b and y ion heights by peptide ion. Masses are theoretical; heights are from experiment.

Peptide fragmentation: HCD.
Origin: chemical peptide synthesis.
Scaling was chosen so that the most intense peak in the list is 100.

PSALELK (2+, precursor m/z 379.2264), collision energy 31
(147.113,47) y1
(185.092,16) b2
(251.665,3) y4++
(256.129,18) b3
(260.197,54) y2
(330.700,4) y6++
(369.213,13) b4
(389.239,12) y3
(498.256,21) b5
(502.324,8) y4
(573.361,28) y5
(660.393,100) y6

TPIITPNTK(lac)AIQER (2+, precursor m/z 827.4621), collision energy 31
(175.119,30) y1
(199.108,34) b2
(304.162,1) y2
(312.192,43) b3
(425.276,25) b4
(432.220,11) y3
(516.278,5) y8++
(519.795,2) b9++
(526.324,13) b5
(545.304,3) y4
(564.804,19) y9++
(615.328,11) y10++
(616.341,8) y5
(776.938,1) y13++
(816.457,3) y6
(917.505,4) y7
(1031.548,6) y8
(1128.601,100) y9
(1222.704,1) b11
(1229.648,47) y10
(1342.733,42) y11
(1350.763,1) b12
(1455.817,13) y12

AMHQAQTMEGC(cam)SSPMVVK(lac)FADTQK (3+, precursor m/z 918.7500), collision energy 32
(147.113,99) y1
(203.085,13) b2
(246.127,15) y4++
(275.171,27) y2
(334.153,6) b6++
(340.144,24) b3
(376.219,30) y3
(468.202,20) b4
(491.246,47) y4
(504.772,11) y8++
(539.240,42) b5
(543.229,48) b10++
(554.306,9) y9++
(562.283,35) y5
(667.298,37) b6
(668.352,26) y11++
(709.352,97) y6
(768.346,10) b7
(863.911,25) y15++
(899.386,48) b8
(909.468,100) y7
(1008.536,97) y8
(1028.429,11) b9
(1085.450,11) b10
(1107.604,38) y9
(1190.016,10) b21++
(1208.053,8) y21++
(1238.645,21) y10
(1335.698,71) y11

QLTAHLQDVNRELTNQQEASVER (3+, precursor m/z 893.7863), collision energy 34
(175.119,100) y1
(242.150,16) b2
(886.948,23) y15++
(944.461,23) y16++
(1008.491,42) y17++
(1065.033,83) y18++
(1133.562,46) y19++
(1169.081,29) y20++
(1219.605,37) y21++

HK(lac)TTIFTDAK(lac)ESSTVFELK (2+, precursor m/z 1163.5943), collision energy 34
(147.113,11) y1
(260.197,18) y2
(338.182,100) b2
(389.239,10) y3
(439.230,12) b3
(536.308,25) y4
(540.278,12) b4
(653.362,22) b5
(752.370,6) b12++
(800.430,10) b6
(823.456,8) y7
(901.478,5) b7
(910.488,17) y8
(1016.505,11) b8
(1039.531,9) y9
(1087.542,15) b9
(1239.647,5) y10
(1287.658,10) b10
(1310.684,8) y11
(1416.701,7) b11
(1425.711,7) y12
(1526.758,10) y13
(1673.827,19) y14
(1989.006,13) y17

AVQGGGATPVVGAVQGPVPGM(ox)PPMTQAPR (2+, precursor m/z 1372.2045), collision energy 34
(171.113,5) b2
(175.119,22) y1
(272.172,18) y2
(299.171,9) b3
(343.209,8) y3
(413.214,11) b5
(470.236,7) b6
(471.267,9) y4
(541.273,11) b7
(572.315,7) y5
(642.321,10) b8
(838.442,7) b10
(897.461,100) y8
(1198.571,51) y11
(1451.713,17) y14
(1579.772,8) y15

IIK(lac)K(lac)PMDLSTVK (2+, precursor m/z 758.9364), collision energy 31
(147.113,31) y1
(227.175,17) b2
(246.181,4) y2
(347.229,9) y3
(427.292,40) b3
(434.261,6) y4
(445.736,1) y8++
(542.310,7) b8++
(545.794,2) y9++
(547.345,7) y5
(627.408,4) b4
(636.349,1) b10++
(645.852,4) y10++
(793.412,6) y7
(890.465,100) y8
(970.528,2) b7
(1083.612,2) b8
(1090.581,35) y9
(1290.697,22) y10

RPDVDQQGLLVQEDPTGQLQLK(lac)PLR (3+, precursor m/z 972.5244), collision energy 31
(175.119,30) y1
(254.161,2) b2
(349.732,2) y5++
(369.188,6) b3
(385.256,100) y3
(420.204,6) b7++
(448.715,16) b8++
(468.257,10) b4
(505.257,27) b9++
(561.799,17) b10++
(583.283,25) b5
(585.372,26) y4
(611.333,8) b11++
(661.893,13) y11++
(698.456,21) y5
(711.342,8) b6
(719.407,2) y12++
(739.884,5) b13++
(826.515,22) y6
(839.401,11) b7
(847.957,1) y14++
(896.422,25) b8
(939.599,14) y7
(988.987,4) b18++
(1009.506,47) b9
(1045.529,5) b19++
(1067.657,6) y8
(1109.559,1) b20++
(1124.679,16) y9
(1221.659,38) b11
(1224.658,2) y21++
(1225.726,14) y10
(1322.779,36) y11
(1349.717,6) b12
(1437.806,12) y12
(1478.760,8) b13
(1566.849,5) y13
(1593.787,16) b14
(1694.907,8) y14
(1793.976,3) y15

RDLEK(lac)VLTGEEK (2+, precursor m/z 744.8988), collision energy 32
(147.113,52) y1
(272.135,10) b2
(276.155,100) y2
(405.198,8) y3
(407.227,4) b6++
(462.219,56) y4
(463.769,1) b7++
(514.262,18) b4
(514.293,17) b8++
(563.267,52) y5
(607.325,8) b10++
(609.335,4) y10++
(676.351,32) y6
(714.378,36) b5
(813.446,46) b6
(926.531,32) b7
(975.536,2) y8
(1027.578,52) b8
(1084.600,21) b9
(1213.642,71) b10
(1332.689,1) y11
(1342.685,32) b11

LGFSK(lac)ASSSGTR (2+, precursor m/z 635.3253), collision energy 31
(171.113,18) b2
(175.119,81) y1
(276.167,3) y2
(318.181,22) b3
(333.188,18) y3
(405.213,4) b4
(420.220,7) y4
(433.222,15) y8++
(476.738,26) y9++
(507.252,34) y5
(550.273,5) y10++
(578.783,20) y11++
(594.284,81) y6
(665.321,100) y7
(676.366,5) b6
(865.437,45) y8
(952.469,72) y9
(1095.532,3) b11
(1099.538,3) y10
(1156.559,19) y11

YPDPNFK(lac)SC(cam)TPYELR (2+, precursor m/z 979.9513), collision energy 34
(175.119,91) y1
(261.123,19) b2
(288.203,100) y2
(376.150,72) b3
(417.246,16) y3
(677.362,88) y5
(734.314,19) b6
(778.409,42) y6

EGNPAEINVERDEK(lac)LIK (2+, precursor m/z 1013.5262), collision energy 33
(147.113,94) y1
(187.071,20) b2
(260.197,84) y2
(301.114,44) b3
(373.281,35) y3
(398.167,26) b4
(469.204,23) b5
(573.397,24) y4
(598.247,34) b6
(702.440,22) y5
(714.906,15) y11++
(863.473,100) y14++
(973.568,30) y7
(1102.610,23) y8
(1201.679,33) y9
(1315.722,81) y10
(1324.613,39) b12
(1428.806,86) y11
(1453.655,46) b13
(1557.848,54) y12
(1628.885,29) y13
(1653.771,23) b14
(1725.938,36) y14
(1766.856,37) b15

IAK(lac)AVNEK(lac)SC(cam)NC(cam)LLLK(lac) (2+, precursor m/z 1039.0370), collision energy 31
(185.128,10) b2
(385.245,100) b3
(456.282,52) b4
(555.350,21) b5
(669.393,1) b6
(760.348,5) b12++
(798.436,10) b7
(873.432,3) b14++
(982.495,1) y15++
(1079.522,4) y8
(1522.724,10) y11
(1621.792,13) y12

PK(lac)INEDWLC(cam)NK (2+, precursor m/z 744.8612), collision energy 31
(147.113,92) y1
(261.156,63) y2
(298.176,100) b2
(411.260,28) b3
(421.186,3) y3
(478.230,5) b7++
(525.303,10) b4
(614.787,4) b9++
(720.350,12) y5
(769.373,34) b6
(955.452,14) b7
(1068.536,4) b8